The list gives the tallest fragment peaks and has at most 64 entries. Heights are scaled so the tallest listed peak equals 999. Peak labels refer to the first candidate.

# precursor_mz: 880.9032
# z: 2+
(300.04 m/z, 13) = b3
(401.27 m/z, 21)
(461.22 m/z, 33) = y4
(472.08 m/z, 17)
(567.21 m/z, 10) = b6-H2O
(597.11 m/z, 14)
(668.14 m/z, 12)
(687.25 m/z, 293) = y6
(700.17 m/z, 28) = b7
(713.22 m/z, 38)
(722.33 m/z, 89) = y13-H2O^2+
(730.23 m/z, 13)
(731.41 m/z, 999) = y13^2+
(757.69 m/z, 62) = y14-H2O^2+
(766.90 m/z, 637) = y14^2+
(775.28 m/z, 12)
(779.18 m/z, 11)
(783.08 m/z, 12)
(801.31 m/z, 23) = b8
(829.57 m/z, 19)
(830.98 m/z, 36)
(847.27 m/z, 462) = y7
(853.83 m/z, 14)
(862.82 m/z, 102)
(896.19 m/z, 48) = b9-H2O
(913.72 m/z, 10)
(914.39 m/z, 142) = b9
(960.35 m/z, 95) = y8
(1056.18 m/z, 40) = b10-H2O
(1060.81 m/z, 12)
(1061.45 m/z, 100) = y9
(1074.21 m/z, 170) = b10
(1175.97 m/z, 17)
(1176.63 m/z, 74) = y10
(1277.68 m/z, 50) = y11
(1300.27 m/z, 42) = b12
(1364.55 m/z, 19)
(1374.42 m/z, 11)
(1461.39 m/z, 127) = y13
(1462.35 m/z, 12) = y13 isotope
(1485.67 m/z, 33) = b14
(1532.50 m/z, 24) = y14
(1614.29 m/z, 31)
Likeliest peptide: VEAPSTDTIC[Carbamidomethyl]PEGQEK
Certainty: 0.99
Molecular formula: C72H117N19O30S
Theoretical neutral mass: 1759.7934 Da
Precursor mass error: -0.9 ppm
Matched intensity: 90%
Cleavages seen: 10 of 15
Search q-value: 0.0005
Neutral mass: 1759.792 Da

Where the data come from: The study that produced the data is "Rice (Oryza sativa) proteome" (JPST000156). The sample originates from Oryza sativa. Sample conditions: material: undifferentiated cultured cells; extract: tryptic digest; fraction: SCX fraction 1. Proteolysis: trypsin. MS used: LTQ Orbitrap. Fragment tolerance: 0.5 m/z.